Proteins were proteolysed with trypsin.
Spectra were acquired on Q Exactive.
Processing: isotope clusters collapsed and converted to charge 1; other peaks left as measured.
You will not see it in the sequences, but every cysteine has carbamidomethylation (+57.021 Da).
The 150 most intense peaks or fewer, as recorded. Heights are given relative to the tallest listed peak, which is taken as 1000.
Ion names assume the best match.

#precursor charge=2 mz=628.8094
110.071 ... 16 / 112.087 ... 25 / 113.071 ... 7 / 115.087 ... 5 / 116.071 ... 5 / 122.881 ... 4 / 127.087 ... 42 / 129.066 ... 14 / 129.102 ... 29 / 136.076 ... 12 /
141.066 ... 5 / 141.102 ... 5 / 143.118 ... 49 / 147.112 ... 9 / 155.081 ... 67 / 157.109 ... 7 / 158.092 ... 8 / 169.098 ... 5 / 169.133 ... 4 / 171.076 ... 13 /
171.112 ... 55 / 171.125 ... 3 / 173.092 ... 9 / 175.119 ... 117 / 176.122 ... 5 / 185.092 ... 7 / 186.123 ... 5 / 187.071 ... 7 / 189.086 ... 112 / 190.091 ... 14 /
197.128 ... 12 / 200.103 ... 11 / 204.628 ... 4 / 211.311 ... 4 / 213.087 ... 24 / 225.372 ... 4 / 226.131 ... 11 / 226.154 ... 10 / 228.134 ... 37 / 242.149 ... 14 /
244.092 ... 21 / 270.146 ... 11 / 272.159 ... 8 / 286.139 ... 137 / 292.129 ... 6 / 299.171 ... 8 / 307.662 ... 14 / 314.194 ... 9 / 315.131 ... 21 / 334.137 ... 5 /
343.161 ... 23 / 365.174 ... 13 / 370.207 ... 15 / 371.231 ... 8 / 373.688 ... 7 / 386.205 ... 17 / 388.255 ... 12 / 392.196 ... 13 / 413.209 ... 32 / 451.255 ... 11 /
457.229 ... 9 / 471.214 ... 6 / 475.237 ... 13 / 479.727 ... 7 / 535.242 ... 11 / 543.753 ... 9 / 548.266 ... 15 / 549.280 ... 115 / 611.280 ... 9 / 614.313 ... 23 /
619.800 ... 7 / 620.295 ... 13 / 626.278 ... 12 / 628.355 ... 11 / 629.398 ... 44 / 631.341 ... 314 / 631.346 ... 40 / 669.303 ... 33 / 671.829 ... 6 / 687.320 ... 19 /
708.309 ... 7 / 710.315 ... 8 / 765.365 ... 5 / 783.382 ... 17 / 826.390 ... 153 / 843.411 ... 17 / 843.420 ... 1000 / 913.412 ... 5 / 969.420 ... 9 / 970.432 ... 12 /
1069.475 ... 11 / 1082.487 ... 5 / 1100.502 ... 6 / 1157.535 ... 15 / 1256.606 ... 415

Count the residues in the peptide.
Residue count: 11.

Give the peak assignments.
175.119,y1 +R
631.341,y4 +YHR
373.688,y5 2+ +D
843.420,y6 +P
479.727,y7 2+ +D
543.753,y9 2+ +GA
1157.535,y10 +A
171.112,b2 +VA
228.134,b3 +G
299.171,b4 +A
626.278,b7 +DPD
1082.487,b10 +YHR
157.109,y1-H2O
158.092,y1-NH3
314.194,y2-NH3
451.255,y3-NH3
614.313,y4-NH3
365.174,y5-NH3 2+
826.390,y6-NH3
413.209,y6-H2O 2+
471.214,y7-NH3 2+
1069.475,y9-NH3
535.242,y9-NH3 2+
143.118,a2
619.800,precursor-H2O 2+
620.295,precursor-NH3 2+
1256.606,precursor
129.066,int(AG)
185.092,int(DP-CO)
187.071,int(AD)
200.103,int(AGA)
213.087,int(DP)
244.092,int(GAD)
315.131,int(AGAD)
457.229,int(YHR)
110.071,imm H
112.087,imm R-NH3
136.076,imm Y
176.122,y1 M+1

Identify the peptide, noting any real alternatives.
VAGADPDYHRR (confident)